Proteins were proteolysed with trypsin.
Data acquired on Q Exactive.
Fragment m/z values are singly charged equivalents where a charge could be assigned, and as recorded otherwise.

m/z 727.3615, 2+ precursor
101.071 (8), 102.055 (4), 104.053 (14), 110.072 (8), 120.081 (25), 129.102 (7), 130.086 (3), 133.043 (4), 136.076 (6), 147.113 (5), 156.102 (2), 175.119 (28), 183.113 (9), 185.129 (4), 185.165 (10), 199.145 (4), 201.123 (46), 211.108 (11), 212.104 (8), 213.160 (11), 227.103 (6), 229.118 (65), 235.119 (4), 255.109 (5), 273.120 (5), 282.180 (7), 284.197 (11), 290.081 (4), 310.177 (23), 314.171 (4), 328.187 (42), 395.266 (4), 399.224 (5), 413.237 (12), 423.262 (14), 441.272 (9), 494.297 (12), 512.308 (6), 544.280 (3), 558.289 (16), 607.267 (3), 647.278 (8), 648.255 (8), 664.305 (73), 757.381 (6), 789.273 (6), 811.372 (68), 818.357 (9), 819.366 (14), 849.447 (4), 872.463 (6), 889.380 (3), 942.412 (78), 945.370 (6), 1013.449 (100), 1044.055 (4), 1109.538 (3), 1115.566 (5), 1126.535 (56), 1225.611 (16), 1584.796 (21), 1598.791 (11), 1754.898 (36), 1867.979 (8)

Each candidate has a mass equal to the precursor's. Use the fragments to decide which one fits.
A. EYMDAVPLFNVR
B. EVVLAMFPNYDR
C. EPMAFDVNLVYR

EVVLAMFPNYDR, option B. The counts of b and y ions that match are 1 for A, 11 for B and 2 for C.

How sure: high
Peak annotations: 175.119 = y1 +R; 664.305 = y5; 811.372 = y6 +F; 942.412 = y7 +M; 1013.449 = y8 +A; 1126.535 = y9 +L; 1225.611 = y10 +V; 229.118 = b2 +EV; 328.187 = b3 +V; 441.272 = b4 +L; 512.308 = b5 +A; 273.120 = y2-17; 647.278 = y5-17; 211.108 = b2-18; 310.177 = b3-18; 423.262 = b4-18; 494.297 = b5-18; 102.055 = a1; 201.123 = a2; 185.129 = int(LA); 185.165 = int(VL-28); 199.145 = int(VV); 212.104 = int(PN); 213.160 = int(VL); 284.197 = int(VLA); 104.053 = imm(M); 120.081 = imm(F); 136.076 = imm(Y)